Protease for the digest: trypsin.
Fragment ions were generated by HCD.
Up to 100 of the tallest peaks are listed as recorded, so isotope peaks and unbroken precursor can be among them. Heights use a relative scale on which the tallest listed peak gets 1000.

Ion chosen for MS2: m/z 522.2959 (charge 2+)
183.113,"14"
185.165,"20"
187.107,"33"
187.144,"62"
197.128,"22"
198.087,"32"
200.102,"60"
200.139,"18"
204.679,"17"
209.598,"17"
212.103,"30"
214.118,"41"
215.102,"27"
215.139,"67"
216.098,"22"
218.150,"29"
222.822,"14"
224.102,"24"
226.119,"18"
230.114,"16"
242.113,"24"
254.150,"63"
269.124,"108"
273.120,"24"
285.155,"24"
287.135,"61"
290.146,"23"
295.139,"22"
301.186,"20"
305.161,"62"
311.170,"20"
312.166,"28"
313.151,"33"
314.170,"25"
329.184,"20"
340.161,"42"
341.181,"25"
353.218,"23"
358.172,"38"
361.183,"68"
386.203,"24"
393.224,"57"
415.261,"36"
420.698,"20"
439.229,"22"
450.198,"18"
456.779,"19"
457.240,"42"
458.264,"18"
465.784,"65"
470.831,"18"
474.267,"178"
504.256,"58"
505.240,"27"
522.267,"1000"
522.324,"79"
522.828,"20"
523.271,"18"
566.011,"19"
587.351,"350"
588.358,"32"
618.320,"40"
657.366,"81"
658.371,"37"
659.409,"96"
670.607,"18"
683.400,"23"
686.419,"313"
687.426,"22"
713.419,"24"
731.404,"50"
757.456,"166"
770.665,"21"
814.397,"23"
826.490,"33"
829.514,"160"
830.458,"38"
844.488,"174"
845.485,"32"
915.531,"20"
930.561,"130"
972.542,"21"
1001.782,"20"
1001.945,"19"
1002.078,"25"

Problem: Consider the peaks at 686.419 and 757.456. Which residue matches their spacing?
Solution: A gap of 71.037 fits alanine (A), residue mass 71.037.

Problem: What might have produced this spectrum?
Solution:
1) AGASAVILADR	0.99

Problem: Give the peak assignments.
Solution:
198.087,internal-GAS-H2O
200.102,b_3
212.103,internal-ASA-H2O
216.098,internal-GAS
230.114,internal-ASA
269.124,b_4-H2O
273.120,y_2-NH3
287.135,b_4
290.146,y_2
329.184,internal-ASAV
340.161,b_5-H2O
358.172,b_5
361.183,y_3
439.229,b_6-H2O
457.240,b_6
458.264,y_9^2
474.267,y_4
587.351,y_5
588.358,y_5 13C
686.419,y_6
687.426,y_6 13C
757.456,y_7
844.488,y_8
845.485,y_8 13C
915.531,y_9
972.542,y_10

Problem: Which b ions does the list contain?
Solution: b3, b4, b5 and b6.

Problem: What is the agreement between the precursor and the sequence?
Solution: The calculated m/z equals 522.2958; accordingly, the error equals +0.1 ppm.

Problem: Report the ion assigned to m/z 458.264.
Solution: m/z 458.264, ion y_9^2, the last 9 residues (ASAVILADR), charge 2+.

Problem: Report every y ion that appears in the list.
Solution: y2, y3, y4, y5, y6, y7, y8, y9 and y10.